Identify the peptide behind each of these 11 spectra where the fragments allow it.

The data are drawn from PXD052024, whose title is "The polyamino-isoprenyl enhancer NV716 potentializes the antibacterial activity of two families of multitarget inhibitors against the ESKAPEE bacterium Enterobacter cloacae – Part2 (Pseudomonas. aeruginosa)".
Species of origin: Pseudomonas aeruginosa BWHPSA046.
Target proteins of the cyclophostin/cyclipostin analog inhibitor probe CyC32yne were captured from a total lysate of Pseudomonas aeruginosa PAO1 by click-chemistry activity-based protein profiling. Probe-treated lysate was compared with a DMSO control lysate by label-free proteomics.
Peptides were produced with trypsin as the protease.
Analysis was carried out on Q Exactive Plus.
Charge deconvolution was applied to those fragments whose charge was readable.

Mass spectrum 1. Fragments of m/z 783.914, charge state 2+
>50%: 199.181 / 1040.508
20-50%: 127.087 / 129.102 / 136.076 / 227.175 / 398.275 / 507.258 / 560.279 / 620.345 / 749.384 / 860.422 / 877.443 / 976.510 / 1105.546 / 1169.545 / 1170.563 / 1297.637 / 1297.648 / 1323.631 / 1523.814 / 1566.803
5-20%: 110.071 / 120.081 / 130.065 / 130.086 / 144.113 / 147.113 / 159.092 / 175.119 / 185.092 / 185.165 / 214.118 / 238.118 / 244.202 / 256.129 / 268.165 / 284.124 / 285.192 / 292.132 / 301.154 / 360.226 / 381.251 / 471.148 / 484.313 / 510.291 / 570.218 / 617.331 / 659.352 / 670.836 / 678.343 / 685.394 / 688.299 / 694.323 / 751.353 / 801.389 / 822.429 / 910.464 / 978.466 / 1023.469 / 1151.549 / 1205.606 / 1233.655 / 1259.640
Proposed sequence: LLK(+43.01)EYQELM(+15.99)NVK [90%]
Calculated mass: 1565.8123 Da
Labelled peaks:
* 147.11 = y1
* 360.23 = y3
* 507.26 = y4
* 620.35 = y5
* 749.38 = y6
* 877.44 = y7
* 1040.51 = y8
* 1169.55 = y9
* 670.84 = y10++
* 227.18 = b2
* 398.28 = b3
* 129.10 = y1-H2O
* 130.09 = y1-NH3
* 860.42 = y7-NH3
* 976.51 = y8-CH4SO
* 1023.47 = y8-NH3
* 1105.55 = y9-CH4SO
* 1151.55 = y9-H2O
* 1323.63 = y10-NH3
* 381.25 = b3-NH3
* 510.29 = b4-NH3
* 199.18 = a2
* 214.12 = NV internal
* 285.19 = LK(+43.01) internal
* 136.08 = imm. Y

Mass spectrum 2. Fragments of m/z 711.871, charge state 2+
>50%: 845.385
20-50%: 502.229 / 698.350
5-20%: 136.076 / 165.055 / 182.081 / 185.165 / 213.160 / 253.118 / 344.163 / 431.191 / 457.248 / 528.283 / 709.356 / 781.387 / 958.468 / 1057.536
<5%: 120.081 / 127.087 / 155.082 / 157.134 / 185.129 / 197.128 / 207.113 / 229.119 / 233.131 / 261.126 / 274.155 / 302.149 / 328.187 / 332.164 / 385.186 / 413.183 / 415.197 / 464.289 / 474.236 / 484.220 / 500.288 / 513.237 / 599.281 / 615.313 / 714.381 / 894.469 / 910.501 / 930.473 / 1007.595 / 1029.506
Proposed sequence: LVPGFEAPVM(+15.99)LAY [99%]
Calculated mass: 1421.7265 Da
Species: Pseudomonas aeruginosa
Cleavage: one end was not made by the enzyme
Labelled peaks:
* 182.08 = y1
* 253.12 = y2
* 513.24 = y4
* 709.36 = y6
* 213.16 = b2
* 714.38 = b7
* 910.50 = b9
* 1057.54 = b10
* 185.17 = a2
* 302.15 = PGF internal
* 332.16 = M(+15.99)LA internal
* 344.16 = PVM(+15.99) internal
* 415.20 = APVM(+15.99) internal
* 431.19 = PGFE internal
* 457.25 = PVM(+15.99)L internal
* 502.23 = PGFEA internal
* 528.28 = PVM(+15.99)LA internal
* 599.28 = PGFEAP internal
* 120.08 = imm. F
* 136.08 = imm. Y

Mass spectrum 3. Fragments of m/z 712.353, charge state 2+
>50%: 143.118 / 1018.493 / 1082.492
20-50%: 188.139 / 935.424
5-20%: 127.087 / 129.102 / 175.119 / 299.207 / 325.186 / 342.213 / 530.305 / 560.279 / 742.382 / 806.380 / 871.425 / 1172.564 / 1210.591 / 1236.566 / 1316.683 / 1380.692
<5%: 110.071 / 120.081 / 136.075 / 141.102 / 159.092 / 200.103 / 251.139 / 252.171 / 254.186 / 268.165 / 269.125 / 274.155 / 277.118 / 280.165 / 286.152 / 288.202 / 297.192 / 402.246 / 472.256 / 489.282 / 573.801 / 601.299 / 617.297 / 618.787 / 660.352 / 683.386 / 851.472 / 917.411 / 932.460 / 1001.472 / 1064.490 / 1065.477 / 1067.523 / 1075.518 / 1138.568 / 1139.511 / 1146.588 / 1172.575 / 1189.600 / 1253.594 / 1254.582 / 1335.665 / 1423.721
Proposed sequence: REIEMEFEK(+57.02)R [15%] / REIEMEFE(+57.02)KR [10%] / something else [75%]
Labelled peaks for the leading candidate:
* 175.12 = y1
* 489.28 = y3
* 1138.57 = y8
* 286.15 = b2
* 935.42 = b7
* 1064.49 = b8
* 472.26 = y3-NH3
* 269.13 = b2-NH3
* 917.41 = b7-H2O
* 120.08 = imm. F

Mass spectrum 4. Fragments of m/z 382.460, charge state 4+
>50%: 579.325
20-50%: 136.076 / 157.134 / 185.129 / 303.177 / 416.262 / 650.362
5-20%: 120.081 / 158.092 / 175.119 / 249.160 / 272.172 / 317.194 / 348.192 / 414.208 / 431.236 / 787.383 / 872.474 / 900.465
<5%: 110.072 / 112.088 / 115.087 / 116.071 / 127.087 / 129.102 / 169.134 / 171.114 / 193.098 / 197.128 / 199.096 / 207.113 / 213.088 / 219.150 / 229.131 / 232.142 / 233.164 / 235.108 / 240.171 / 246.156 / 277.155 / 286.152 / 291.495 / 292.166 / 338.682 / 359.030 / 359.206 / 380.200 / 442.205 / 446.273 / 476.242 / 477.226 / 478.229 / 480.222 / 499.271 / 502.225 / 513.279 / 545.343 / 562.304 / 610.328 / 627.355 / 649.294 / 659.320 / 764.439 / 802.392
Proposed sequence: LGVN(+0.98)HHQIPVNAAR [75%] / LGVNHHQ(+0.98)IPVNAAR [20%]
Species: Pseudomonas aeruginosa
Labelled peaks for the leading candidate:
* 175.12 = y1
* 246.16 = y2
* 317.19 = y3
* 431.24 = y4
* 627.36 = y6
* 171.11 = b2
* 659.32 = b6
* 787.38 = b7
* 900.47 = b8
* 499.27 = b9++
* 158.09 = y1-NH3
* 229.13 = y2-NH3
* 414.21 = y4-NH3
* 513.28 = y5-NH3
* 610.33 = y6-NH3
* 872.47 = a8
* 110.07 = imm. H
* 112.09 = imm. R-NH3

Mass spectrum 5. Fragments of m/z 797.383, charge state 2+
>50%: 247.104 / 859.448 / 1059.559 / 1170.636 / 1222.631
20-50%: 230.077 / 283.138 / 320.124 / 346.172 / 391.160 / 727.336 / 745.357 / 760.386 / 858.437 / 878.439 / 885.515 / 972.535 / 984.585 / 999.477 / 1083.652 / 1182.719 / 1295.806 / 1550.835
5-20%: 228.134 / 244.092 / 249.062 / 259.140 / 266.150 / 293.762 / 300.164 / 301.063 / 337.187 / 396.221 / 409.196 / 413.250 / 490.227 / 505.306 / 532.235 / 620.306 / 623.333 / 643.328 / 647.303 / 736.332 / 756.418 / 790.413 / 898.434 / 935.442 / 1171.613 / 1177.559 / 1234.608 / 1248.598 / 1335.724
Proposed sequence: EITC(+57.02)QLLGFDAVGGN [90%]
Calculated mass: 1592.7505 Da
Species: Pseudomonas aeruginosa
Cleavage: one end was not made by the enzyme
Labelled peaks:
* 247.10 = y3
* 346.17 = y4
* 532.24 = y6
* 736.33 = y8
* 745.36 = b6
* 858.44 = b7
* 1177.56 = b10
* 1248.60 = b11
* 230.08 = y3-NH3
* 727.34 = b6-H2O
* 898.43 = b8-NH3
* 228.13 = AVG internal
* 320.12 = GFD internal
* 391.16 = GFDA internal

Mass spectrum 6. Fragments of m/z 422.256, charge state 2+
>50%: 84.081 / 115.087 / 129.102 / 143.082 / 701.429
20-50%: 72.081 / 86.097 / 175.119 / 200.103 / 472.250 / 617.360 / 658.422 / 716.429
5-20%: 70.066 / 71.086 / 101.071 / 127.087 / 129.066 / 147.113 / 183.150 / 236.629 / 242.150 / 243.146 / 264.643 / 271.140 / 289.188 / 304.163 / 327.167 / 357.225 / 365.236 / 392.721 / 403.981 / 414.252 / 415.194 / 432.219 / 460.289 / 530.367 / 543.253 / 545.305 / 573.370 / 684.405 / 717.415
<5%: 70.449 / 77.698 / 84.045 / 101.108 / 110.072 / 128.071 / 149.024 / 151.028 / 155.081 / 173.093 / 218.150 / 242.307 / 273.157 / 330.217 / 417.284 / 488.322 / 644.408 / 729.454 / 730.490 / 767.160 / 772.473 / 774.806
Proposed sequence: AAGAIK(+43.01)AAK [90%]
Calculated mass: 842.4974 Da
Species: Pseudomonas aeruginosa
Labelled peaks:
* 147.11 = y1
* 218.15 = y2
* 289.19 = y3
* 460.29 = y4
* 573.37 = y5
* 644.41 = y6
* 701.43 = y7
* 772.47 = y8
* 143.08 = b2
* 200.10 = b3
* 271.14 = b4
* 129.10 = y1-H2O
* 684.41 = y7-NH3
* 115.09 = a2
* 243.15 = a4
* 242.15 = GAI internal
* 84.08 = imm. K-NH3
* 86.10 = imm. L/I
* 101.11 = imm. K

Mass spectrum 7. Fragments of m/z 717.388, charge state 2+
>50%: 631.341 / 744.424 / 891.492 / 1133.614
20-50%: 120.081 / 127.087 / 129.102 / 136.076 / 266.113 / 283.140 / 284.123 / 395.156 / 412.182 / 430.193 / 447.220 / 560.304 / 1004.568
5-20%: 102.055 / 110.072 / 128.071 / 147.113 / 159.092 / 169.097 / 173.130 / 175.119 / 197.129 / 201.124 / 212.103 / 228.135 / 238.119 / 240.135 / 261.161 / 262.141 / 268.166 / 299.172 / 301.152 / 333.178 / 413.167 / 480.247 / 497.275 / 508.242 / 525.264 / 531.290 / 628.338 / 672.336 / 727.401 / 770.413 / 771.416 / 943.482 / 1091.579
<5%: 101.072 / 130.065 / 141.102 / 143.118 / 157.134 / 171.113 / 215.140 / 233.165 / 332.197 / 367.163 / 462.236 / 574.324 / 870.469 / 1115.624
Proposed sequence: EK(+43.01)EIFLALNADK [90%]
Calculated mass: 1432.7562 Da
Species: Pseudomonas aeruginosa
Labelled peaks:
* 147.11 = y1
* 262.14 = y2
* 333.18 = y3
* 447.22 = y4
* 560.30 = y5
* 631.34 = y6
* 744.42 = y7
* 891.49 = y8
* 1004.57 = y9
* 1133.61 = y10
* 301.15 = b2
* 430.19 = b3
* 129.10 = y1-H2O
* 727.40 = y7-NH3
* 283.14 = b2-H2O
* 284.12 = b2-NH3
* 412.18 = b3-H2O
* 413.17 = b3-NH3
* 525.26 = b4-H2O
* 672.34 = b5-H2O
* 102.06 = a1
* 228.14 = LN internal
* 233.17 = IF-CO internal
* 261.16 = IF internal
* 299.17 = ALN internal
* 332.20 = FLA internal
* 120.08 = imm. F

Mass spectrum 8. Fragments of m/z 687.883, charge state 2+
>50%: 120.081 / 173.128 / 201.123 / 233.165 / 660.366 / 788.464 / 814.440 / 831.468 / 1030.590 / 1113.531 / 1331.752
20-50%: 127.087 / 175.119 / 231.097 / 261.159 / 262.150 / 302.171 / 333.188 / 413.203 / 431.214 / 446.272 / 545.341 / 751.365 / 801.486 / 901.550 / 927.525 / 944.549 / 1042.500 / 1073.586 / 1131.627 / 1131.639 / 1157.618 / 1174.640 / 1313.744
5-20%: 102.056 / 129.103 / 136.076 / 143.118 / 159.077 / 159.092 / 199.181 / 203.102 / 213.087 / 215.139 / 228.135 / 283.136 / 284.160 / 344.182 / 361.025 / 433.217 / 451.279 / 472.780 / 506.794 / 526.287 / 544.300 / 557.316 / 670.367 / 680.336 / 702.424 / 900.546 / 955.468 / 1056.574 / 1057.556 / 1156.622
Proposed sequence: SLTEIK(+43.01)DVLASR [90%]
Calculated mass: 1373.7514 Da
Species: Pseudomonas aeruginosa
Labelled peaks:
* 175.12 = y1
* 262.15 = y2
* 333.19 = y3
* 446.27 = y4
* 545.34 = y5
* 660.37 = y6
* 831.47 = y7
* 944.55 = y8
* 472.78 = y8++
* 1073.59 = y9
* 1174.64 = y10
* 201.12 = b2
* 302.17 = b3
* 431.21 = b4
* 544.30 = b5
* 557.32 = b10++
* 814.44 = y7-NH3
* 927.53 = y8-NH3
* 1056.57 = y9-NH3
* 1156.62 = y10-H2O
* 1157.62 = y10-NH3
* 284.16 = b3-H2O
* 413.20 = b4-H2O
* 526.29 = b5-H2O
* 173.13 = a2
* 159.08 = AS internal
* 203.10 = TE-CO internal
* 213.09 = TE-H2O internal
* 215.14 = LT internal
* 231.10 = TE internal
* 344.18 = LTE internal
* 102.06 = imm. E

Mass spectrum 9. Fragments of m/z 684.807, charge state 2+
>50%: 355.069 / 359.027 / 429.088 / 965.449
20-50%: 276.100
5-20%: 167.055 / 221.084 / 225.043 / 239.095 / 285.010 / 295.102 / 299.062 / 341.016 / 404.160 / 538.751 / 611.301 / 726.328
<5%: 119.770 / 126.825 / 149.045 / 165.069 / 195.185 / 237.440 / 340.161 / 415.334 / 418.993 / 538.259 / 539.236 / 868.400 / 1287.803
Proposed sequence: M(+15.99)QQPAAN(+0.98)GHGNAR [90%]
Calculated mass: 1367.6000 Da
Labelled peaks:
* 611.30 = y6
* 726.33 = y7
* 868.40 = y9
* 965.45 = y10
* 276.10 = b2
* 404.16 = b3
* 538.75 = y11-NH3++
* 340.16 = b3-CH4SO

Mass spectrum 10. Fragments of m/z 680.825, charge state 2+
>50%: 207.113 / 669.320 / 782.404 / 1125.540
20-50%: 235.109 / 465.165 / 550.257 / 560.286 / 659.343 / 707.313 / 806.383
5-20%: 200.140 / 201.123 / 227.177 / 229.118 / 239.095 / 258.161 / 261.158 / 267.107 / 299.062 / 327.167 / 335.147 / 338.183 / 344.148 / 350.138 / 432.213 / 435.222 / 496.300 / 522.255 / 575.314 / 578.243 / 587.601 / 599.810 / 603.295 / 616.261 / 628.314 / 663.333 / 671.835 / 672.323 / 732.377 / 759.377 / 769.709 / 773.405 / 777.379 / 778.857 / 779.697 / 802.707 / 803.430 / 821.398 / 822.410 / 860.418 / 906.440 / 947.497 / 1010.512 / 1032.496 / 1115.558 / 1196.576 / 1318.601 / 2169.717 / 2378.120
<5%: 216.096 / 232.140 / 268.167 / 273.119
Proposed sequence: YADDLIFSSSNK with an M+1 precursor [99%]
Calculated mass: 1358.6354 Da
Species: Pseudomonas aeruginosa
Labelled peaks:
* 261.16 = y2
* 435.22 = y4
* 522.26 = y5
* 669.32 = y6
* 782.40 = y7
* 1010.51 = y9
* 1125.54 = y10
* 1196.58 = y11
* 235.11 = b2
* 350.14 = b3
* 465.17 = b4
* 578.24 = b5
* 207.11 = a2
* 201.12 = DL-CO internal
* 227.18 = LI internal
* 229.12 = DL internal
* 344.15 = DDL internal

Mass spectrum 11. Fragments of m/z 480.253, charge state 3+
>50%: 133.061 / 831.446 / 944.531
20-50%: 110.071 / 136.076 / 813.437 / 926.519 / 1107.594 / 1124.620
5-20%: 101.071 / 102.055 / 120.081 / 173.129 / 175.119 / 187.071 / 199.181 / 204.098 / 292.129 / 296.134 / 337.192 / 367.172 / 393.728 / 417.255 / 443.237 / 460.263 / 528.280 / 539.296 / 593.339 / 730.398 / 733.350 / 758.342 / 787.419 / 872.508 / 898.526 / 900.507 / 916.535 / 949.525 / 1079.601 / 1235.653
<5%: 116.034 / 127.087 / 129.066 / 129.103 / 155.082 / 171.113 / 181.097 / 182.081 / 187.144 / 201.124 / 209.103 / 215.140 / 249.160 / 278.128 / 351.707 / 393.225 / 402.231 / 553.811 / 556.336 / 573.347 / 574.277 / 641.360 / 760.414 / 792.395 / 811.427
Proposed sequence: TGHALLHTLYQAN [99%]
Calculated mass: 1437.7365 Da
Cleavage: one end was not made by the enzyme
Labelled peaks:
* 133.06 = y1
* 204.10 = y2
* 296.13 = b3
* 367.17 = b4
* 593.34 = b6
* 730.40 = b7
* 831.45 = b8
* 944.53 = b9
* 1107.59 = b10
* 1235.65 = b11
* 116.03 = y1-NH3
* 187.07 = y2-NH3
* 528.28 = y9-NH3++
* 278.13 = b3-H2O
* 813.44 = b8-H2O
* 926.52 = b9-H2O
* 916.54 = a9
* 1079.60 = a10
* 187.14 = TL-CO internal
* 209.10 = HA internal
* 215.14 = TL internal
* 292.13 = YQ internal
* 101.07 = imm. Q
* 110.07 = imm. H
* 136.08 = imm. Y